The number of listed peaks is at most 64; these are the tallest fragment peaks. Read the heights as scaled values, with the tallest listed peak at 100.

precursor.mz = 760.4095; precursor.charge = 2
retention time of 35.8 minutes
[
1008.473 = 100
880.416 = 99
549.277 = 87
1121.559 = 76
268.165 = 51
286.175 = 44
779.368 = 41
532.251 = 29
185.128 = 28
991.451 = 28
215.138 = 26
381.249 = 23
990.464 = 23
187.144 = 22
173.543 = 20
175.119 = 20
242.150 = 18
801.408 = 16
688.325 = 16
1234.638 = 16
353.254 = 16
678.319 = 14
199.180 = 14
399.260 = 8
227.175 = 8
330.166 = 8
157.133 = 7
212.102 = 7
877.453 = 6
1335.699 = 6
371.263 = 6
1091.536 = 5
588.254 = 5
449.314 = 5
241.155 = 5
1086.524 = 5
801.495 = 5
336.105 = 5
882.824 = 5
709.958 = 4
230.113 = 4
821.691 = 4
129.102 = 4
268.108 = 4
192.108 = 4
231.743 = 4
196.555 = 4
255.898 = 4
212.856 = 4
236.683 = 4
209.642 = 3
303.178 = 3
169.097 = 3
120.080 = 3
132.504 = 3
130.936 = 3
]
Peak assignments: y1 at 175.119 | y4 at 549.277 | y5 at 678.319 | y6 at 779.368 | y7 at 880.416 | y8 at 1008.473 | y9 at 1121.559 | y10 at 1234.638 | y11 at 1335.699 | b2 at 185.128 | b3 at 286.175 | b4 at 399.260 | y4-NH3 at 532.251 | y8-H2O at 990.464 | y8-NH3 at 991.451 | b3-H2O at 268.165 | b4-H2O at 381.249 | a2 at 157.133 | a4 at 371.263 | int(TL-CO) at 187.144 | int(LL-CO) at 199.180 | int(PN) at 212.102 | int(TL) at 215.138 | int(LL) at 227.175 | int(QT) at 230.113 | int(LQ) at 242.150
Sequence: LATLLQTTEPNYR
Certainty: almost certain, 99%
Alternatives: none in contention
Mods: none
Formula: C67H110N18O22
Theoretical neutral mass: 1518.8042 Da
Error: +0.2 ppm
Backbone bonds with an ion: 9 of 12
Measured neutral mass: 1518.804 Da
Order taken from the database: L1-A2, P10-Y12

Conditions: Proteolysis: trypsin. Instrument for these spectra: Orbitrap Fusion.